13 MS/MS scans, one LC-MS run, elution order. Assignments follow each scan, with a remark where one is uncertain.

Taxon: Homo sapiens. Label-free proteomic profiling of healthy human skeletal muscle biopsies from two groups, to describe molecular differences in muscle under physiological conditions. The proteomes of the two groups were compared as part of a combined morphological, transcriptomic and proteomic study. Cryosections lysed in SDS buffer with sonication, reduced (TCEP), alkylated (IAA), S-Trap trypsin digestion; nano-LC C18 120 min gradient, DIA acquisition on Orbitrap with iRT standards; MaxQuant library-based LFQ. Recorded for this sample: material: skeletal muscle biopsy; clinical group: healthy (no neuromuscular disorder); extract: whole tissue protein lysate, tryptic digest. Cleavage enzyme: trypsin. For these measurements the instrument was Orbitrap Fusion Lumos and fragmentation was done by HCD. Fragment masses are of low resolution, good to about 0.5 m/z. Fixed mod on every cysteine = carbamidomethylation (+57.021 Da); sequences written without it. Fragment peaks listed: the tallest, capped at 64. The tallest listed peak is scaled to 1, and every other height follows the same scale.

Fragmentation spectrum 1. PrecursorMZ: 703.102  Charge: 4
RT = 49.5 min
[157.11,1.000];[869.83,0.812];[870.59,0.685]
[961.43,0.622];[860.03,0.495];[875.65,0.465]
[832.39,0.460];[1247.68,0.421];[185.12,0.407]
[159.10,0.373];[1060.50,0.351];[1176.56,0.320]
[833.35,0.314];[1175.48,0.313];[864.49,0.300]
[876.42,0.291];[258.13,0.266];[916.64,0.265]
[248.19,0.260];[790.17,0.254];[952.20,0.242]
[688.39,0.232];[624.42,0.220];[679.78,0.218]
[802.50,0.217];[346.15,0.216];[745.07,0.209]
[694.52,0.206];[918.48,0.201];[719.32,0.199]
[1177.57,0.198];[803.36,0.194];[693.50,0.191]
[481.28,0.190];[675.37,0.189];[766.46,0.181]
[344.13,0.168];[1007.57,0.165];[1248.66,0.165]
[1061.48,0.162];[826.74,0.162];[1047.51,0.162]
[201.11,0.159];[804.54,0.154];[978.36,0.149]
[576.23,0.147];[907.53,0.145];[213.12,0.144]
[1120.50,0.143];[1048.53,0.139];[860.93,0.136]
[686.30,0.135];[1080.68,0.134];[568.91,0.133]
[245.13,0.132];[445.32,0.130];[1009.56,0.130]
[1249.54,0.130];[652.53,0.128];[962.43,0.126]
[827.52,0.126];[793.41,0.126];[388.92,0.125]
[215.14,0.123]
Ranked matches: {"ALQEAHQ[Deamidated]QALDDLQAEEDKVNTLTK": "tentative, 45%", "ALQEAHQQ[Deamidated]ALDDLQAEEDKVNTLTK": "speculative, 35%", "ALQ[Deamidated]EAHQQALDDLQAEEDKVNTLTK": "speculative, 15%"}
The site of the modification is ambiguous.
Organism: Homo sapiens | Precursor neutral mass: 2808.379 Da
Marked peaks for the first candidate: 157.11 a2, 185.12 b2, 248.19 y2, 344.13 y3-17, 445.32 y4-17 or b8-18^2, 576.23 y5, 624.42 y11^2, 652.53 b12-18^2, 675.37 y6, 688.39 y12^2, 745.07 y13^2, 790.17 y21^3, 802.50 y14^2, 860.03 y15^2, 907.53 b8, 916.64 y16^2, 918.48 y8, 952.20 y17^2, 961.43 b9-17, 962.43 b9-17 isotope, 978.36 b9, 1047.51 y9, 1080.68 y19^2, 1176.56 y10, 1177.57 y10 isotope, 1247.68 y11, 1248.66 y11 isotope

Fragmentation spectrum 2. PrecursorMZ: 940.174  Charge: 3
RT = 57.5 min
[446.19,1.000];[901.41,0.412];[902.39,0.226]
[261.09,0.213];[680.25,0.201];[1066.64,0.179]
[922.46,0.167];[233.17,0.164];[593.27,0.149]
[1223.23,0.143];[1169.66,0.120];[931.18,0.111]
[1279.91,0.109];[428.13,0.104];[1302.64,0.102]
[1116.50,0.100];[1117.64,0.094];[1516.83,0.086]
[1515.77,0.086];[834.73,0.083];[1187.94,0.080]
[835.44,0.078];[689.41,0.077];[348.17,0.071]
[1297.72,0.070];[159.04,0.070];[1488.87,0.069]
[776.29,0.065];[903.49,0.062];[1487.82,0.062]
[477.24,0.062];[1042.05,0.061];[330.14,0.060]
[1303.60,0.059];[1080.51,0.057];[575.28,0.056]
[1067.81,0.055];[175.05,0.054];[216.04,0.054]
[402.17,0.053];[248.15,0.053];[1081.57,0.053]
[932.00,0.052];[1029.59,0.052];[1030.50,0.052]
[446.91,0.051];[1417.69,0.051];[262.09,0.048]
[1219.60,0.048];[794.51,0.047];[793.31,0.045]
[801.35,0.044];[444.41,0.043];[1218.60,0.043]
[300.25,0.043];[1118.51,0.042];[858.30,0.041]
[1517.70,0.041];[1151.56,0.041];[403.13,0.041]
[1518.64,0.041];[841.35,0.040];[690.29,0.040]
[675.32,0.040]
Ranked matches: {"LFIAYQ[Deamidated]GRPTPTAVWSKPDSNLSLR": "tentative, 45%", "LFIAYQGRPTPTAVWSKPDSNLSLR with an M+1 precursor": "speculative, 10%", "LFIAYQGR[Deamidated]PTPTAVWSKPDSNLSLR": "speculative, 10%", "LFIAYQGRPTPTAVWSKPDSN[Deamidated]LSLR": "speculative, 10%", "another sequence or form": "speculative, 25%"}
Precursor neutral mass: 2817.500 Da
Marked peaks for the first candidate: 159.04 imm. W, 175.05 y1, 233.17 a2, 261.09 b2, 689.41 y6, 690.29 y6 isotope, 776.29 b7-18, 794.51 b7, 901.41 y8, 902.39 y8 isotope, 922.46 a8, 1042.05 y19^2, 1116.50 y10, 1223.23 y22^2, 1279.91 y23^2, 1302.64 y11, 1303.60 y11 isotope, 1417.69 b13

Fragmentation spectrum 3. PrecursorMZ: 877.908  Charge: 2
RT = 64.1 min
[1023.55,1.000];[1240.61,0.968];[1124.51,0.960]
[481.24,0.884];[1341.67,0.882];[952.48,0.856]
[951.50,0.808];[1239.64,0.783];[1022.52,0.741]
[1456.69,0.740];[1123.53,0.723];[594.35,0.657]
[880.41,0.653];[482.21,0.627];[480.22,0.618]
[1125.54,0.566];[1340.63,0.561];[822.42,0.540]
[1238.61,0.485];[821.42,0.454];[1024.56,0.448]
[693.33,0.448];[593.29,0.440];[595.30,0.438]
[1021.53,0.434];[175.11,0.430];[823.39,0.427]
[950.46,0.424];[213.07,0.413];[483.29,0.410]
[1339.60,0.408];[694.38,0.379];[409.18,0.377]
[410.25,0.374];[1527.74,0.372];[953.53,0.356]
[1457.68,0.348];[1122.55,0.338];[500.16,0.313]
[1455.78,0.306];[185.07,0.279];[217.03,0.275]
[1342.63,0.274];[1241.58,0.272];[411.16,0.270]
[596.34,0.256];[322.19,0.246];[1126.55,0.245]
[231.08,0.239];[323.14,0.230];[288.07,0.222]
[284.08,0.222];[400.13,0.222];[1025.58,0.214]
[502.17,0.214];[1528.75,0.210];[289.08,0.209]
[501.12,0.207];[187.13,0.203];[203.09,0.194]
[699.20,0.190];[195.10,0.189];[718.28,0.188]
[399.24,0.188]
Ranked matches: {"ETADTDTAEQ[Deamidated]VIASFR": "fair, 80%", "another sequence or form": "speculative, 20%"}
Precursor neutral mass: 1753.801 Da
Marked peaks: 175.11 y1, 203.09 a2, 213.07 b2-18, 231.08 b2, 284.08 b3-18, 322.19 y2, 399.24 b4-18, 400.13 b4-17, 409.18 y3, 480.22 y4, 500.16 b5-18, 593.29 y5, 718.28 y13-18^2, 821.42 y7, 950.46 y8, 1021.53 y9, 1122.55 y10

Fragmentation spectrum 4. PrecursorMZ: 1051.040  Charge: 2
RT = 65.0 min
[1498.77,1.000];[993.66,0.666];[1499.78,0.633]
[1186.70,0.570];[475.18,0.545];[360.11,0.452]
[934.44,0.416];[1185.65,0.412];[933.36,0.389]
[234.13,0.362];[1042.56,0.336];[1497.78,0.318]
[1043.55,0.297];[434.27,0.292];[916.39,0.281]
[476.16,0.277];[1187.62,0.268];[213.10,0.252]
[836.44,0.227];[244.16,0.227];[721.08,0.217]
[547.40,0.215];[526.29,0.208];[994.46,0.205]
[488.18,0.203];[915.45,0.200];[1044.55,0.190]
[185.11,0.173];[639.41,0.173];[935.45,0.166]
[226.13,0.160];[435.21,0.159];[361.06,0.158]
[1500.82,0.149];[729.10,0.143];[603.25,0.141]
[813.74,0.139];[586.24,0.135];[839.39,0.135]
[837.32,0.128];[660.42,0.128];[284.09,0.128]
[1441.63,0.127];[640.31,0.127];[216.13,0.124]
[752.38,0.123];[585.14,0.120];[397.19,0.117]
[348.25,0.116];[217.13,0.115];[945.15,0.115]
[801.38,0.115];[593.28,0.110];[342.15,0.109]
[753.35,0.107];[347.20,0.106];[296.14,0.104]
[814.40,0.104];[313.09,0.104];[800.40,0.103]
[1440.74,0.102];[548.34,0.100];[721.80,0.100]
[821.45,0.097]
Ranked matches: {"DPFDKPSQ[Deamidated]PGELEILSISK": "good, 95%"}
Calculated monoisotopic mass: 2100.0627 Da | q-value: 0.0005 | Organism: Homo sapiens | Precursor neutral mass: 2100.065 Da
Marked peaks: 185.11 a2, 213.10 b2, 216.13 y2-18, 234.13 y2, 342.15 b3-18, 347.20 y3, 360.11 b3, 361.06 b3 isotope, 434.27 y4, 475.18 b4, 547.40 y5, 548.34 y5 isotope, 586.24 b5-17, 593.28 y11^2, 603.25 b5, 660.42 y6, 916.39 b8, 934.44 b17^2, 945.15 y17^2, 993.66 y18^2, 1185.65 y11, 1441.63 b13, 1498.77 y14, 1499.78 y14 isotope

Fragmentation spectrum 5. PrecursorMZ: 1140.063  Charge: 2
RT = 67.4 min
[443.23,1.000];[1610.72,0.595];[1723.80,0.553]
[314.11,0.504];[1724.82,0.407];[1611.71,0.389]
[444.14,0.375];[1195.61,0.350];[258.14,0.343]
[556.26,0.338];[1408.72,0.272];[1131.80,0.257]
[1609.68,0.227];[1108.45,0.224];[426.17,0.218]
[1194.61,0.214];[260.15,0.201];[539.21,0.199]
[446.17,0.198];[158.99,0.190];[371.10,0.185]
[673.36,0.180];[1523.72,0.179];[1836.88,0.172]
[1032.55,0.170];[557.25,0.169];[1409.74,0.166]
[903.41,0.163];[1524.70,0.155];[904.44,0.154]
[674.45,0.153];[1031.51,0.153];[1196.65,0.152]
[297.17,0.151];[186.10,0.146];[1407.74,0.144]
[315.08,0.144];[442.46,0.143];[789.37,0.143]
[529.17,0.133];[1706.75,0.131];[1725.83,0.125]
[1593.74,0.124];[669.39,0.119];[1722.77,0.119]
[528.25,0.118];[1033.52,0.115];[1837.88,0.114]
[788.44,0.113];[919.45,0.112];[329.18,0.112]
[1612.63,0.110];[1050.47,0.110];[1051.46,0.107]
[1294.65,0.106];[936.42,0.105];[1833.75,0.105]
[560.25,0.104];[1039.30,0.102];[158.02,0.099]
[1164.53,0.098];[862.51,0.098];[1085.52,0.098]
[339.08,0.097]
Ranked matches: {"NAQEILSDN[Deamidated]VYKDDLNWLK": "tentative, 45%", "NAQEILSDNVYKDDLN[Deamidated]WLK": "speculative, 25%", "another sequence or form": "speculative, 30%"}
The site of the modification is ambiguous.
Precursor neutral mass: 2278.111 Da
Marked peaks for the first candidate: 158.02 a2, 158.99 imm. W, 186.10 b2, 260.15 y2, 297.17 b3-17, 314.11 b3, 426.17 b4-17, 443.23 b4, 444.14 b4 isotope, 446.17 y3, 528.25 a5, 539.21 b5-17, 556.26 b5, 560.25 y4, 669.39 b6, 673.36 y5, 788.44 y6, 862.51 y14^2, 903.41 y7, 919.45 y15^2, 1031.51 y8, 1085.52 b10, 1194.61 y9, 1408.72 y11, 1409.74 y11 isotope, 1523.72 y12, 1524.70 y12 isotope, 1593.74 y13-17, 1610.72 y13, 1611.71 y13 isotope, 1706.75 y14-17, 1723.80 y14, 1724.82 y14 isotope, 1833.75 b16, 1836.88 y15, 1837.88 y15 isotope

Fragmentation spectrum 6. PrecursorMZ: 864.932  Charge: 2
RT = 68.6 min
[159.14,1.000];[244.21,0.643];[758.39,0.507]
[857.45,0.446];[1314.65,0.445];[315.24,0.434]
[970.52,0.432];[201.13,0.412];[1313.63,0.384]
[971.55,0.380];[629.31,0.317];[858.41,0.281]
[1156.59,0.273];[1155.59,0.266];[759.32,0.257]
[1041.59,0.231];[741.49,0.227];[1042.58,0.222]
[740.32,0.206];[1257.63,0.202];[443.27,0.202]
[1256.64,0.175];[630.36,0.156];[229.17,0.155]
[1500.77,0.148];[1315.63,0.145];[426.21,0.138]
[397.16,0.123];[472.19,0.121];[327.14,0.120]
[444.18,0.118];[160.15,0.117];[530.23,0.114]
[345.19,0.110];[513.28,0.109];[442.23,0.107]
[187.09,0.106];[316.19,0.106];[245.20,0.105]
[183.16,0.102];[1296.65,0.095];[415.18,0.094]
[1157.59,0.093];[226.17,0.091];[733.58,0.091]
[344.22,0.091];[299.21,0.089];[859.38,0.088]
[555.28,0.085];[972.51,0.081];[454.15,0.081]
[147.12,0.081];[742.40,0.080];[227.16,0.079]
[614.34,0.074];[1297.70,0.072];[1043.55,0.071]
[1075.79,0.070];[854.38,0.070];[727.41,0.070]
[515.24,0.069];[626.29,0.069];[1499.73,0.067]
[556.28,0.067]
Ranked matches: {"EVWGTN[Deamidated]ALVEWQAPK": "good, 90%", "EVWGTNALVEWQ[Deamidated]APK": "speculative, 5%"}
The site of the modification is ambiguous.
Calculated monoisotopic mass: 1727.8519 Da | Organism: Homo sapiens | Precursor neutral mass: 1727.849 Da
Marked peaks for the first candidate: 147.12 y1, 159.14 imm. W, 201.13 a2, 226.17 y2-18, 229.17 b2, 244.21 y2, 315.24 y3, 397.16 b3-18, 415.18 b3, 426.21 y4-17, 443.27 y4, 454.15 b4-18, 472.19 b4, 555.28 b5-18, 629.31 y5, 630.36 y5 isotope, 740.32 y6-18, 758.39 y6, 854.38 b8-18, 857.45 y7, 858.41 y7 isotope, 970.52 y8, 1041.59 y9, 1156.59 y10, 1157.59 y10 isotope, 1257.63 y11, 1296.65 y12-18, 1314.65 y12, 1315.63 y12 isotope, 1500.77 y13

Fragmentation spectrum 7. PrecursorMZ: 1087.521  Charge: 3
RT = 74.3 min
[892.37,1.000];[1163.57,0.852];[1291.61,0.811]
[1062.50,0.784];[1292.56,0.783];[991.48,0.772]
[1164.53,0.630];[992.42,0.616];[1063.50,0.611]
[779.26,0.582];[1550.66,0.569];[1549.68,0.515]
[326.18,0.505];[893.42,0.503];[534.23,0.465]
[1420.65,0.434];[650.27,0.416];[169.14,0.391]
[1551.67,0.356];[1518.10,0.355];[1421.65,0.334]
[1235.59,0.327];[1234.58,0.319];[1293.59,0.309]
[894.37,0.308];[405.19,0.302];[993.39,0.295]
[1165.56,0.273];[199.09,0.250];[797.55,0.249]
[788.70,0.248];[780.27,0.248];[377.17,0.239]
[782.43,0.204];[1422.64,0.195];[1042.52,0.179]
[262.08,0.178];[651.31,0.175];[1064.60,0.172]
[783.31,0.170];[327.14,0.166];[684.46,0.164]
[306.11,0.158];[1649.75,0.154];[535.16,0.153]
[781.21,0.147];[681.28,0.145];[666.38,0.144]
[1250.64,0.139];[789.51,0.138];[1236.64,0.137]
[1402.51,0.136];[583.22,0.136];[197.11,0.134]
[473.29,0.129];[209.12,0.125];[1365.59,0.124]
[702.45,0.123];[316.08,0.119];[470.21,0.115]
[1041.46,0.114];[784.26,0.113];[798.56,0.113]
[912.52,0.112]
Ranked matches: {"EPPVEFTKPLEDQ[Deamidated]TVEEGATAVLECEVSR": "tentative, 40%", "EPPVEFTKPLEDQTVEEGATAVLECEVSR with an M+1 precursor": "speculative, 20%", "another sequence or form": "tentative, 40%"}
Either deamidation, or the instrument picked a heavier isotope.
Precursor neutral mass: 3259.541 Da
Marked peaks for the first candidate: 199.09 a2, 209.12 b2-18, 262.08 y2, 306.11 b3-18, 405.19 b4-18, 473.29 y4-17, 534.23 b5-18, 535.16 b5-18 isotope, 650.27 y5, 651.31 y5 isotope, 681.28 b6-18, 779.26 y6, 780.27 y6 isotope, 782.43 b7-18, 892.37 y7, 893.42 y7 isotope, 991.48 y8, 992.42 y8 isotope, 1062.50 y9, 1063.50 y9 isotope, 1163.57 y10, 1164.53 y10 isotope, 1234.58 y11, 1250.64 b11-17, 1291.61 y12, 1292.56 y12 isotope, 1365.59 b12-17, 1420.65 y13, 1421.65 y13 isotope, 1518.10 y27^2, 1549.68 y14, 1550.66 y14 isotope

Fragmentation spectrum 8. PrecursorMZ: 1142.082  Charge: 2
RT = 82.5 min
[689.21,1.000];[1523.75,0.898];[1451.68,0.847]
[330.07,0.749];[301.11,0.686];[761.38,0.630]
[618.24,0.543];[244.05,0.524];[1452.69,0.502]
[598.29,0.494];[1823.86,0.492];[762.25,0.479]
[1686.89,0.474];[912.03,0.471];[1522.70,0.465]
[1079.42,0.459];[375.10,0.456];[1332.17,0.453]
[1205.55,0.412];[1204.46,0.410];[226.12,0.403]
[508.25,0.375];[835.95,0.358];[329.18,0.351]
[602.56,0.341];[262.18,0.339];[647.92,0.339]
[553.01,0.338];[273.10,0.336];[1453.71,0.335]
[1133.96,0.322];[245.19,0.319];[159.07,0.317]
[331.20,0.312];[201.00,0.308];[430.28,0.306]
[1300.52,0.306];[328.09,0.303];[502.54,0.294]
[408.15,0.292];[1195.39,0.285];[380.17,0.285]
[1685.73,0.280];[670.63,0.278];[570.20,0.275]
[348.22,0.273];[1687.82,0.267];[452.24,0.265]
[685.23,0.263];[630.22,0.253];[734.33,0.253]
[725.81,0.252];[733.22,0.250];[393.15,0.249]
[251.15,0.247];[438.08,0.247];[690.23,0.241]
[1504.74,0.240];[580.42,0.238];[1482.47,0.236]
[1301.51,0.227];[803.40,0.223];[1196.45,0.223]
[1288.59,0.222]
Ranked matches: {"FSLIHYAGTVDYNIAGWLDK": "firm, 99%"}
Calculated monoisotopic mass: 2282.1372 Da | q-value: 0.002 | Organism: Homo sapiens | Precursor neutral mass: 2282.149 Da | Peptide ends: one end was not made by the enzyme
Marked peaks: 159.07 imm. W, 262.18 y2, 330.07 b3-18, 348.22 b3, 375.10 y3, 570.20 a5, 580.42 b5-18, 598.29 b5, 618.24 y5, 689.21 y6, 690.23 y6 isotope, 733.22 a6, 761.38 b6, 912.03 y16^2, 1079.42 y9, 1204.46 b11, 1451.68 y13, 1452.69 y13 isotope, 1504.74 y14-18, 1522.70 y14, 1685.73 y15

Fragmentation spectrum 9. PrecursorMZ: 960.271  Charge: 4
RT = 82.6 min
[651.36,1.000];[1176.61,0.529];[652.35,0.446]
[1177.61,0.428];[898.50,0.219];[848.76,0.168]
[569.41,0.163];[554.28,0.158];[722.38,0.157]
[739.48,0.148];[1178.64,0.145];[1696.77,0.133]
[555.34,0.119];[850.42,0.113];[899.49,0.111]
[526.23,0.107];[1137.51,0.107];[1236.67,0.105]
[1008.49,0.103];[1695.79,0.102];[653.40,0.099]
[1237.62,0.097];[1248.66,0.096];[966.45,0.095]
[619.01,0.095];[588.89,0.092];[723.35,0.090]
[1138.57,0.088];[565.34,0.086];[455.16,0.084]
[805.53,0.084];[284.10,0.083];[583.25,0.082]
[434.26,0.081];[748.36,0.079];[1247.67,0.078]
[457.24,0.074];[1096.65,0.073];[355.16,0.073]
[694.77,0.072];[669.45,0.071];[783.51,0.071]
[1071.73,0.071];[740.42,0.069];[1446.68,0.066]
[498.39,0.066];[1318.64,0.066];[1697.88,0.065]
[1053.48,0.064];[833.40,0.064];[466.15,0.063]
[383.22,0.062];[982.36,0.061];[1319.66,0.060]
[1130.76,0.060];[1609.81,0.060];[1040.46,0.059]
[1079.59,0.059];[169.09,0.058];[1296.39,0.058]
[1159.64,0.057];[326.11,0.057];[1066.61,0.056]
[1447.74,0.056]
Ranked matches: {"YRLPPGVDPAAVTSALSPEGVLSIQAAPASAQAPPPAAAK with an M+1 precursor": "good, 85%", "another sequence or form": "speculative, 15%"}
Calculated monoisotopic mass: 3836.0472 Da | Organism: Homo sapiens | Precursor neutral mass: 3837.055 Da (M+1 peak)
Marked peaks: 326.11 y7^2, 457.24 y5, 498.39 b9^2, 554.28 y6, 569.41 b11^2, 588.89 y13^2, 619.01 b12^2, 651.36 y7, 652.35 y7 isotope, 669.45 b13^2, 722.38 y8, 723.35 y8 isotope, 739.48 b15-18^2, 748.36 b15^2, 783.51 b7, 833.40 y9-17, 848.76 b17^2, 850.42 y9, 898.50 b8, 899.49 b8 isotope, 1008.49 y11, 1066.61 b10, 1071.73 y23^2, 1079.59 y12, 1130.76 b23-18^2, 1137.51 b11, 1138.57 b11 isotope, 1159.64 y13-17, 1176.61 y13, 1177.61 y13 isotope, 1236.67 b12, 1237.62 b12 isotope, 1247.67 y14, 1318.64 y15, 1446.68 y16, 1447.74 y16 isotope, 1695.79 b17, 1696.77 b17 isotope

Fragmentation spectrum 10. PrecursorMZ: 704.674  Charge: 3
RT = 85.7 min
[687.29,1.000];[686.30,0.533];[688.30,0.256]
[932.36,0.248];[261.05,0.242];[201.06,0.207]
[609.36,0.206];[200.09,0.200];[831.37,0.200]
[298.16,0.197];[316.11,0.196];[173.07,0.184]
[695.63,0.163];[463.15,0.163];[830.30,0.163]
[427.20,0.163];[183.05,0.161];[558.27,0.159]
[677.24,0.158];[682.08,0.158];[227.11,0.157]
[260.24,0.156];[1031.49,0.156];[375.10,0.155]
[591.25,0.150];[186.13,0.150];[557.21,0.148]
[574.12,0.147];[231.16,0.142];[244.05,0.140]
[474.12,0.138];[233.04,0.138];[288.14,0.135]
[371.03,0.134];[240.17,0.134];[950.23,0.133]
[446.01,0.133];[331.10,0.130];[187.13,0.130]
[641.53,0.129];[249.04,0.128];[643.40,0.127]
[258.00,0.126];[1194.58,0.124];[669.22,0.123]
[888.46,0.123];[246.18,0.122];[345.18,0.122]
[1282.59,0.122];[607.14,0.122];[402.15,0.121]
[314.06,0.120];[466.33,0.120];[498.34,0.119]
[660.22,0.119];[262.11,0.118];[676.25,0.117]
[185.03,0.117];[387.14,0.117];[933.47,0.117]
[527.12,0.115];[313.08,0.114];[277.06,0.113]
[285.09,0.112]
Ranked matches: {"DSLMQALASYVCYPHSLR with an M+1 precursor": "firm, 98%"}
Calculated monoisotopic mass: 2109.9976 Da | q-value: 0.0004 | Organism: Homo sapiens | Precursor neutral mass: 2111.000 Da (M+1 peak)
Marked peaks: 185.03 b2-18, 288.14 y2 or a3, 316.11 b3, 375.10 y3, 557.21 b5-18, 591.25 y5-18, 609.36 y5, 641.53 y10^2, 677.24 y11^2, 830.30 b8, 932.36 y7, 933.47 y7 isotope, 1031.49 y8, 1194.58 y9

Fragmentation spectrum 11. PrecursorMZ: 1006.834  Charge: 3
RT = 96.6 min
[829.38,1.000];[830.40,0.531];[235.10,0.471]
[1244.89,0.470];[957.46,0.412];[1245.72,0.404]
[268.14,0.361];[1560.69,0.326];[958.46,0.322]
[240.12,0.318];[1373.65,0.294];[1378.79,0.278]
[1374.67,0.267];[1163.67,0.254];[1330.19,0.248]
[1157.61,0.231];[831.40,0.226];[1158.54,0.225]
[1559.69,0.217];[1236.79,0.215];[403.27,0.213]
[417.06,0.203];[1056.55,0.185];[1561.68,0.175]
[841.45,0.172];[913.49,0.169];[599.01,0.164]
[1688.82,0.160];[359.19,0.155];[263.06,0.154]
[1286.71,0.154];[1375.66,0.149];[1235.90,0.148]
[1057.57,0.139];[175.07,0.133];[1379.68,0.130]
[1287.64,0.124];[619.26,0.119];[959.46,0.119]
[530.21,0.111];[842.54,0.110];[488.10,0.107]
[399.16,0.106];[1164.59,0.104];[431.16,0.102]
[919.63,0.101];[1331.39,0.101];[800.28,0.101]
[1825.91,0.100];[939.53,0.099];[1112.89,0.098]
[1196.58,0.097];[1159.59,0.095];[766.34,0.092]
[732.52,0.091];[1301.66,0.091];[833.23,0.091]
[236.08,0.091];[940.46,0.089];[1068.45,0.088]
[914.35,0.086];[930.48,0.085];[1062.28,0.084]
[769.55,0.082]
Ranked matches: {"DFPGIYTTINAHQ[Deamidated]WSETVQPIMEALR": "fair, 65%", "DFPGIYTTIN[Deamidated]AHQWSETVQPIMEALR": "speculative, 10%", "DFPGIYTTINAHQWSETVQ[Deamidated]PIMEALR": "speculative, 5%", "another sequence or form": "speculative, 20%"}
The site of the modification is ambiguous.
Organism: Homo sapiens | Precursor neutral mass: 3017.480 Da
Marked peaks for the first candidate: 175.07 y1, 235.10 a2, 263.06 b2, 359.19 y3, 399.16 b4-18, 417.06 b4, 488.10 y4, 530.21 b5, 619.26 y5, 766.34 a7, 829.38 y7, 830.40 y7 isotope, 913.49 y15^2, 919.63 y24^3, 939.53 y8-18, 957.46 y8, 958.46 y8 isotope, 1056.55 y9, 1057.57 y9 isotope, 1062.28 y18^2, 1112.89 y19^2, 1157.61 y10, 1163.67 y20^2, 1244.89 y21^2, 1286.71 y11, 1287.64 y11 isotope, 1301.66 y22^2, 1330.19 y23^2, 1373.65 y12, 1374.67 y12 isotope, 1378.79 y24^2, 1559.69 y13, 1688.82 y14, 1825.91 y15

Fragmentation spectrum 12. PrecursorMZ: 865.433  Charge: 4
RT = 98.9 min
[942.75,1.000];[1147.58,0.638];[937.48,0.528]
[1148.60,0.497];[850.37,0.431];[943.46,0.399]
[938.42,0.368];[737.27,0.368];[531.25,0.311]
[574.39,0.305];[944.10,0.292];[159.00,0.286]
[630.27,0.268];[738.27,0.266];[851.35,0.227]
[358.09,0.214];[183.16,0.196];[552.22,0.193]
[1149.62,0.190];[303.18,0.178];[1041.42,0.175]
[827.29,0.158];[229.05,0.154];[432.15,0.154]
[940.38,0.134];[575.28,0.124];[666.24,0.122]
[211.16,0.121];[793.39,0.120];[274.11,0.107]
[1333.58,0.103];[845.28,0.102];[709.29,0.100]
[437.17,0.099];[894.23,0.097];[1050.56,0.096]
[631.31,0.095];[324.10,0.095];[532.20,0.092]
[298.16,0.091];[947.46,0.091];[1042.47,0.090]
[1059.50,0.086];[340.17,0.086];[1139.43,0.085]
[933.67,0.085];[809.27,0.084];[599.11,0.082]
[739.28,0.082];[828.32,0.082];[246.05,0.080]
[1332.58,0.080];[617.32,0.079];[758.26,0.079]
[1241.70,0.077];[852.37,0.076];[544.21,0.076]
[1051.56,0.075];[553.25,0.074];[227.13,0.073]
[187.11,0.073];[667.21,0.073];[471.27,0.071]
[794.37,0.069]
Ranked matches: {"IDEIDATSITISWEPPELDGGAPLSGYVVEQR with an M+1 precursor": "firm, 99%"}
Calculated monoisotopic mass: 3456.6937 Da | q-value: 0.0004 | Organism: Homo sapiens | Precursor neutral mass: 3457.703 Da (M+1 peak)
Marked peaks: 159.00 imm. W, 229.05 b2, 303.18 y2, 340.17 b3-18, 358.09 b3, 432.15 y3, 471.27 b4, 531.25 y4, 532.20 y4 isotope, 574.39 y10^2, 630.27 y5, 631.31 y5 isotope, 758.26 b7, 793.39 y6, 794.37 y6 isotope, 827.29 b8-18, 828.32 b8-18 isotope, 845.28 b8, 850.37 y7, 851.35 y7 isotope, 894.23 y17^2, 937.48 y8, 938.42 y8 isotope, 940.38 b9-18 or b17-18^2, 942.75 y18^2, 1041.42 b10-18, 1042.47 b10-18 isotope, 1050.56 y9, 1051.56 y9 isotope, 1059.50 b10, 1147.58 y10, 1148.60 y10 isotope, 1332.58 y13, 1333.58 b26^2

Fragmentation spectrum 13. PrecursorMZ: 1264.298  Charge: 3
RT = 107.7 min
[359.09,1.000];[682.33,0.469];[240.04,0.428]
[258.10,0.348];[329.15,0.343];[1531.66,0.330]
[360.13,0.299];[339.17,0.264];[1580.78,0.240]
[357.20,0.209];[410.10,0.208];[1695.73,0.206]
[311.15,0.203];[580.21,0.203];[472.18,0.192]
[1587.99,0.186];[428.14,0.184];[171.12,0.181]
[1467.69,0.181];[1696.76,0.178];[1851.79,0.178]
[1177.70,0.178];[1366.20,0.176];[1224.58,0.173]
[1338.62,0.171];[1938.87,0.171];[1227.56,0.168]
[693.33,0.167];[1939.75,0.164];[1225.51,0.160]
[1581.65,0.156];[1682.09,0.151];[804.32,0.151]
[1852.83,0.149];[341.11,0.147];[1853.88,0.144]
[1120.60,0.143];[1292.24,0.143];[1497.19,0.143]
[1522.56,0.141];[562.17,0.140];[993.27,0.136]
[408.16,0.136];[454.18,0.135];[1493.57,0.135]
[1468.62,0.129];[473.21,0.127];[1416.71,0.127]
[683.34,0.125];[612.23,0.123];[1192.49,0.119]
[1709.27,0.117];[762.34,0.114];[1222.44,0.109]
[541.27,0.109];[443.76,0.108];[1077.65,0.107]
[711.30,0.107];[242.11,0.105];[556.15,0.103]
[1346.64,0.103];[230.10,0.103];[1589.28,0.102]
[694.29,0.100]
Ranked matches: {"VASVASTLETTFETISTLSGVDLENGTCSHPLIPDK with an M+1 precursor": "speculative, 30%", "VASVASTLETTFETISTLSGVDLEN[Deamidated]GTCSHPLIPDK": "speculative, 15%", "another sequence or form": "tentative, 55%"}
Either deamidation, or the instrument picked a heavier isotope.
Precursor neutral mass: 3789.872 Da (M+1 peak)
Marked peaks for the first candidate: 171.12 b2, 230.10 a3, 240.04 b3-18, 258.10 b3, 329.15 a4, 339.17 b4-18, 341.11 y3-18, 357.20 b4, 359.09 y3, 360.13 y3 isotope, 410.10 b5-18 or y7^2, 428.14 b5, 454.18 y4-18 or y8^2, 472.18 y4, 682.33 y6, 683.34 y6 isotope, 711.30 b8-18, 1120.60 y21^2, 1224.58 y11, 1225.51 y11 isotope, 1227.56 y23^2, 1292.24 y24^2, 1338.62 y12, 1467.69 y13, 1468.62 y13 isotope, 1531.66 y28^2, 1580.78 y14, 1581.65 y14 isotope, 1587.99 y29^2, 1682.09 y31^2, 1695.73 y15, 1696.76 y15 isotope, 1851.79 y17, 1852.83 y17 isotope, 1938.87 y18 or b19